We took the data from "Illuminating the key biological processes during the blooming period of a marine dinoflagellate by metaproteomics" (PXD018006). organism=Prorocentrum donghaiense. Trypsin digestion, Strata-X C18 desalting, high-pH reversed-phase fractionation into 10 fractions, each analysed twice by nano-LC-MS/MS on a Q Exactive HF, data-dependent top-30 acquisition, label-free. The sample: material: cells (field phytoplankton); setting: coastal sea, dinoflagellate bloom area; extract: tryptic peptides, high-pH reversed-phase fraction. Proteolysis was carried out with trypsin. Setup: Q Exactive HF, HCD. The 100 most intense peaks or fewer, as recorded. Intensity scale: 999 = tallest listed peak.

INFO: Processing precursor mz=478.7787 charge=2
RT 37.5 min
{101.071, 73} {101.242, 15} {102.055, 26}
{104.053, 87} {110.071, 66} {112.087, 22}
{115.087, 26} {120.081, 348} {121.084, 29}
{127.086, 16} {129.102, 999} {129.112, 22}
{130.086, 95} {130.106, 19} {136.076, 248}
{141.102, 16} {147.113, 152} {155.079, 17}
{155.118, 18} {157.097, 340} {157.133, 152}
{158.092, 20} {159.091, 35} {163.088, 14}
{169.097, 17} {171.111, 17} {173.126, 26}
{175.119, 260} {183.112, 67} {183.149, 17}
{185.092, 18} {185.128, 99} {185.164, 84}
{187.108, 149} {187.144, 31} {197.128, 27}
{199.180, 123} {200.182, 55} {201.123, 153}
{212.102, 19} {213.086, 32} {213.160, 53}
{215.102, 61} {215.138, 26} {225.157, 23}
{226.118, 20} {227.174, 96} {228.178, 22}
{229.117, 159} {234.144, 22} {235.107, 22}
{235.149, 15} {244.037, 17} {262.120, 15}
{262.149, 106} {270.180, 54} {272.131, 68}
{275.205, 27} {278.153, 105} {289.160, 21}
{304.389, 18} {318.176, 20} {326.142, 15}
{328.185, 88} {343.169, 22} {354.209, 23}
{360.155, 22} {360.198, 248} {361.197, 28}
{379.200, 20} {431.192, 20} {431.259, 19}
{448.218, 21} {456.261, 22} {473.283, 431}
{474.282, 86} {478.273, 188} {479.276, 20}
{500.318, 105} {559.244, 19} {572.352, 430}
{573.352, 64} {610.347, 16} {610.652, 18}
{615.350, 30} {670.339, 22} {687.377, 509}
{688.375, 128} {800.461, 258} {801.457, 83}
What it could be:
- GVLDVLANR (0.99)
Modifications: none
Molecular formula: C41H73N13O13
Calculated monoisotopic mass: 955.5451 Da
Precursor mass error: -2.3 ppm
Matched intensity: 64%
Backbone bonds with an ion: 7 of 8
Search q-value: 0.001
Source protein: Uncharacterized protein (PCOR1329_LOCUS46651, A0ABN9UA55)
Position in protein: 85-93
Peak labels: 175.119 y1 +R, 289.160 y2 +N, 360.198 y3 +A, 473.283 y4 +L, 572.352 y5 +V, 687.377 y6 +D, 800.461 y7 +L, 157.097 b2 +GV, 270.180 b3 +L, 158.092 y1-17, 272.131 y2-17, 343.169 y3-17, 129.102 a2, 157.133 internal LA-28, 185.128 internal LA, 185.164 internal VL-28, 187.108 internal DV-28, 201.123 internal LD-28, 213.160 internal VL, 215.102 internal DV, 229.117 internal LD, 328.185 internal VLD, 112.087 imm. R-17, 129.112 imm. R, 130.106 a2 13C, 474.282 y4 13C, 573.352 y5 13C, 688.375 y6 13C, 801.457 y7 13C